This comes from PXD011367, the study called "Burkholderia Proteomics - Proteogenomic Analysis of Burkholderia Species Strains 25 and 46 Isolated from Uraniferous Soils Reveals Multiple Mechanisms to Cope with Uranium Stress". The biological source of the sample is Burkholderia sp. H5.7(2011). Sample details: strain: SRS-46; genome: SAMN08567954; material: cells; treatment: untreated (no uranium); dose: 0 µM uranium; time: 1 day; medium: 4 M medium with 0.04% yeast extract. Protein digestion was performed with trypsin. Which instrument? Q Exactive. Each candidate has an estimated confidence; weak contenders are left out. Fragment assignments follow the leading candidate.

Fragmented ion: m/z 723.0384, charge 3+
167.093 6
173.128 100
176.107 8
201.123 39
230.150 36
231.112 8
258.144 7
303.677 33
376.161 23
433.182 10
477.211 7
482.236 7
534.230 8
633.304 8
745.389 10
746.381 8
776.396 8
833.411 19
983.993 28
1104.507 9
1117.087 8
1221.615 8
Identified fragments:
433.182 y3+
534.230 y4+
633.304 y5+
746.381 y6+
833.411 y7+
983.993 y18++
201.123 b2+
1221.615 b12+
173.128 a2+
Leading candidate: SIVDGTHPDLSVLSLVTH(+57.02)GY
Certainty: 0.35
Measured neutral mass: 2166.093 Da